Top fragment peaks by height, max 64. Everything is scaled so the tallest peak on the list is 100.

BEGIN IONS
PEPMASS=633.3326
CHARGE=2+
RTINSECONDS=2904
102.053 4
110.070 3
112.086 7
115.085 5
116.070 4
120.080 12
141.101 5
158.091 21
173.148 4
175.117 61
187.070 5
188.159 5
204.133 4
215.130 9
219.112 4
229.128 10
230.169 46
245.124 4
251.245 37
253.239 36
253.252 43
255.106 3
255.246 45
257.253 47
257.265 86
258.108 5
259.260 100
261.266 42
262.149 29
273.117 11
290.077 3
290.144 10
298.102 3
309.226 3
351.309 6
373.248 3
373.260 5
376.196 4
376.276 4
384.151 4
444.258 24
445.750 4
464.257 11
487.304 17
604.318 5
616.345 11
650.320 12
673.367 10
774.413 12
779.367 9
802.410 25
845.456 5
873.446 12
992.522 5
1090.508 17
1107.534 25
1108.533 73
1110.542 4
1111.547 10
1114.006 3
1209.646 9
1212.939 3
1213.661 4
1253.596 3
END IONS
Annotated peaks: y1 +R 175.117 | y4 +AFA 464.257 | y6 +GE 650.320 | y7 +E 779.367 | b2 +K(tmt)E 487.304 | b3 +E 616.345 | b4 +G 673.367 | b5 +E 802.410 | b6 +A 873.446 | y1-NH3 158.091 | y2-NH3 229.128 | y3-NH3 376.196 | a5 774.413 | a6 845.456 | GEA internal 258.108 | immonium E 102.053 | immonium R-NH3 112.086 | immonium F 120.080 | intact tag 230.169
Hits: {"K(tmt)EEGEAFAR": "60%", "(tmt)-KEEGEAFAR": "25%"}
Protein: Beta-galactosidase (MGAL_10B090828, A0A8B6G6H2)
Location: 680-688
Taxon: Mytilus galloprovincialis

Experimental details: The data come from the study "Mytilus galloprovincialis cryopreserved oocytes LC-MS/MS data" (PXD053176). Derived from Mytilus galloprovincialis. The sample: material: oocytes; multiplexed conditions: seawater control, DMSO 1.5 M, ethylene glycol 1.5 M, each cryoprotectant with flash freezing or monitored slow freezing; fraction: 1. The digesting enzyme was trypsin. Instrument | LTQ Orbitrap Elite.